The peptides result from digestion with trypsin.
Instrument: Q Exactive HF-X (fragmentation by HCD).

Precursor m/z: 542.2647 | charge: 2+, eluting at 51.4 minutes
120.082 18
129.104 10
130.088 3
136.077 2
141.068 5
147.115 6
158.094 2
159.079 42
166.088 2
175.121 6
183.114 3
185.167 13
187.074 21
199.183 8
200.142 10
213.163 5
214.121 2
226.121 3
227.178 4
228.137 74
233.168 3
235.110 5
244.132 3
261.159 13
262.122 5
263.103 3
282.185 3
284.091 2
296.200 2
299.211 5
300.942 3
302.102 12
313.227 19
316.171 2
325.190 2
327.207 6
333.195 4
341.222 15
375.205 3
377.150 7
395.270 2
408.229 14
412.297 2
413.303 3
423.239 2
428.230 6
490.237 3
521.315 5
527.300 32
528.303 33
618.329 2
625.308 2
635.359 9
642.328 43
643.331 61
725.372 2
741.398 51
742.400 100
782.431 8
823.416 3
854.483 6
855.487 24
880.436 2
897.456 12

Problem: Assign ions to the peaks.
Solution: 159.079 (a2); 187.074 (b2); 120.082 (imm(F)); 408.229 (y3); 261.159 (y2); 897.456 (y7); 302.102 (b3); 129.104 (y1-H2O); 635.359 (y5); 782.431 (y6); 377.150 (internal-DFN); 147.115 (y1); 521.315 (y4); 490.237 (internal-DFNI); 375.205 (internal-FNI); 130.088 (y1-NH3); 244.132 (y2-NH3); 618.329 (y5-NH3); 284.091 (b3-H2O); 880.436 (y7-NH3)

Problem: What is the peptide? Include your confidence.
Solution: DADFNIFNK (confidence 0.99)